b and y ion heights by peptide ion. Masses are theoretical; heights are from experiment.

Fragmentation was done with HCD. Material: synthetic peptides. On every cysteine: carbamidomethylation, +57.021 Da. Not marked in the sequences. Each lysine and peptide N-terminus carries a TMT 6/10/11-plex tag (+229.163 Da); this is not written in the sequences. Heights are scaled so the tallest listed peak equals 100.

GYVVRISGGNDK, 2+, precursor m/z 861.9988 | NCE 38
#1 287.192,10.0% "b1"
#2 376.276,100.0% "y1"
#3 450.255,14.0% "b2"
#4 491.303,7.0% "y2"
#5 549.323,17.0% "b3"
#6 648.392,11.0% "b4"
#7 662.367,3.0% "y4"
#8 674.365,33.0% "b11++"
#9 719.389,9.0% "y5"
#10 804.493,12.0% "b5"
#11 806.421,17.0% "y6"
#12 919.505,12.0% "y7"
#13 1232.695,5.0% "b10"
#14 1347.722,52.0% "b11"

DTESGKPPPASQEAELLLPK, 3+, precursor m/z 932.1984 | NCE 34
#1 237.168,1.0% "y2++"
#2 345.197,11.0% "b1"
#3 376.276,18.0% "y1"
#4 446.245,3.0% "b2"
#5 473.328,100.0% "y2"
#6 538.803,36.0% "b6++"
#7 575.287,5.0% "b3"
#8 586.413,15.0% "y3"
#9 587.329,13.0% "b7++"
#10 635.856,3.0% "b8++"
#11 662.319,2.0% "b4"
#12 699.497,6.0% "y4"
#13 719.341,3.0% "b5"
#14 719.901,6.0% "b10++"
#15 763.417,3.0% "b11++"
#16 811.472,3.0% "y13++"
#17 812.581,3.0% "y5"
#18 827.446,5.0% "b12++"
#19 859.998,3.0% "y14++"
#20 891.967,9.0% "b13++"
#21 927.486,7.0% "b14++"
#22 941.623,2.0% "y6"
#23 992.007,16.0% "b15++"
#24 1012.660,2.0% "y7"
#25 1076.599,13.0% "b6"
#26 1105.091,3.0% "b17++"
#27 1161.633,1.0% "b18++"

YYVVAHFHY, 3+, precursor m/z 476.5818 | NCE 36
#1 182.081,8.0% "y1"
#2 302.137,5.0% "y4++"
#3 319.140,31.0% "y2"
#4 337.656,2.0% "y5++"
#5 393.234,54.0% "b1"
#6 466.208,9.0% "y3"
#7 481.768,2.0% "b6++"
#8 555.303,5.0% "b7++"
#9 556.297,100.0% "b2"
#10 603.267,6.0% "y4"
#11 655.365,51.0% "b3"
#12 674.305,8.0% "y5"
#13 754.434,16.0% "b4"
#14 773.373,3.0% "y6"
#15 825.471,20.0% "b5"

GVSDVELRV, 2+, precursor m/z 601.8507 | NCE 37
#1 118.086,2.0% "y1"
#2 274.187,5.0% "y2"
#3 287.192,12.0% "b1"
#4 386.260,12.0% "b2"
#5 387.271,77.0% "y3"
#6 473.292,5.0% "b3"
#7 516.314,24.0% "y4"
#8 543.311,23.0% "b8++"
#9 588.319,100.0% "b4"
#10 615.382,47.0% "y5"
#11 687.387,28.0% "b5"
#12 730.409,2.0% "y6"
#13 816.430,62.0% "b6"
#14 817.441,26.0% "y7"
#15 916.510,5.0% "y8"
#16 929.514,7.0% "b7"

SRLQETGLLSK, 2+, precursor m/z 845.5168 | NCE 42
#1 317.202,17.0% "b1"
#2 376.276,100.0% "y1"
#3 463.308,74.0% "y2"
#4 473.303,50.0% "b2"
#5 501.283,10.0% "b7++"
#6 576.392,39.0% "y3"
#7 586.387,12.0% "b3"
#8 714.446,19.0% "b4"
#9 746.497,31.0% "y5"
#10 843.489,30.0% "b5"
#11 847.545,22.0% "y6"
#12 1001.558,12.0% "b7"

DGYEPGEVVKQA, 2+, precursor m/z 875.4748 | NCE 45
#1 218.114,2.0% "y2"
#2 345.197,100.0% "b1"
#3 402.219,97.0% "b2"
#4 565.282,73.0% "b3"
#5 575.371,30.0% "y3"
#6 674.440,10.0% "y4"
#7 694.325,74.0% "b4"
#8 773.508,4.0% "y5"
#9 791.377,8.0% "b5"
#10 848.399,11.0% "b6"
#11 977.441,31.0% "b7"
#12 1056.625,6.0% "y8"
#13 1076.510,8.0% "b8"
#14 1175.578,3.0% "b9"